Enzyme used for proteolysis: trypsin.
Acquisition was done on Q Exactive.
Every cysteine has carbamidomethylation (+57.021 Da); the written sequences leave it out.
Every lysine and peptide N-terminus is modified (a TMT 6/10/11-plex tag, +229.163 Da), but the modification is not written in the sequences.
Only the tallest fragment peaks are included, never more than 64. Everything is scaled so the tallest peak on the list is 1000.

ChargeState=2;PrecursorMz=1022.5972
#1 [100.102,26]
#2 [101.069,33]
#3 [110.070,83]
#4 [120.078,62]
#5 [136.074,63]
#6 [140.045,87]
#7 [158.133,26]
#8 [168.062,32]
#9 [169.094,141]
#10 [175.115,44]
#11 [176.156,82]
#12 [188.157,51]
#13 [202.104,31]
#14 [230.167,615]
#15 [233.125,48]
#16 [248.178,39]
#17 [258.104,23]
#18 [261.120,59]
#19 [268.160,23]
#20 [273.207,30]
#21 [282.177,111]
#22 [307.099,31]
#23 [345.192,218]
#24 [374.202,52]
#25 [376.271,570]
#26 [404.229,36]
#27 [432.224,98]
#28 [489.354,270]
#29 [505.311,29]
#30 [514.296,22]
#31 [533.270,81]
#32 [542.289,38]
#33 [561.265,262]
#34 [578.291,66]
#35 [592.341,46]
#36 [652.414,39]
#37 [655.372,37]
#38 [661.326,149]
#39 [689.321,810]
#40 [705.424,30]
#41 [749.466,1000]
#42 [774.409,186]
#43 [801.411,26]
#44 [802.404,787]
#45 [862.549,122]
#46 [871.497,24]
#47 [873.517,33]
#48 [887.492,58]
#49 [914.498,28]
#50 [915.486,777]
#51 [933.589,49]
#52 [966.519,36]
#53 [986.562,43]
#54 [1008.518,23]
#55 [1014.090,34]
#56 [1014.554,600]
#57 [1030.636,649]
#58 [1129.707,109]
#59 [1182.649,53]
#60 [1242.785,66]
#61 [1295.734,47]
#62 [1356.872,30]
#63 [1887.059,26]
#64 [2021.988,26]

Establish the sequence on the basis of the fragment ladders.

The 2+ precursor at m/z 1022.5972 corresponds to a neutral mass of 2043.180 Da.

y series, C-terminal end first, starting from the mass of water plus a proton (19.018):
y1 376.271: +357.253 = K(+229.16)
y2 489.354: +113.083 = L/I
y3 652.414: +163.060 = Y
y4 749.466: +97.052 = P
y5 862.549: +113.083 = L/I
y6 933.589: +71.040 = A
y7 1030.636: +97.047 = P
y8 1129.707: +99.071 = V
y9 1242.785: +113.078 = L/I
Last y -> MH+ (whole peptide): 801.40 = an unread stretch

Start at 1.007 (a proton) and follow the b series from the N-terminus:
b1 345.192: +344.185 = D with the terminal +229.16
b2 432.224: +87.032 = S
b3 561.265: +129.041 = E
b4 689.321: +128.056 = Q
b5 802.404: +113.083 = L/I
b6 915.486: +113.082 = L/I
b7 1014.554: +99.068 = V
b9 1182.649: +168.095 = a gap, perhaps A + P
b10 1295.734: +113.085 = L/I

Match: DSEQIIVPALPYLK, calculated mass 2043.202 Da. The masses do not tell L from I, so that choice is not read from the ladders.

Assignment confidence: fairly high, 90%
Labelled peaks:
* 101.069 = Q immonium
* 136.074 = Y immonium
* 169.094 = internal-PA
* 230.167 = whole tag
* 233.125 = internal-PY-CO
* 258.104 = internal-EQ
* 261.120 = internal-PY
* 268.160 = internal-VPA
* 282.177 = internal-PAL
* 345.192 = b(1)
* 374.202 = internal-LPY
* 376.271 = y(1)
* 404.229 = a(2)
* 432.224 = b(2)
* 489.354 = y(2)
* 533.270 = a(3)
* 542.289 = internal-PALPY
* 561.265 = b(3)
* 652.414 = y(3)
* 655.372 = internal-PALPYL
* 661.326 = a(4)
* 689.321 = b(4)
* 749.466 = y(4)
* 774.409 = a(5)
* 802.404 = b(5)
* 862.549 = y(5)
* 887.492 = a(6)
* 915.486 = b(6)
* 933.589 = y(6)
* 986.562 = a(7)
* 1014.090 = prec-NH3^2
* 1014.554 = b(7)
* 1030.636 = y(7)
* 1129.707 = y(8)
* 1182.649 = b(9)
* 1242.785 = y(9)
* 1295.734 = b(10)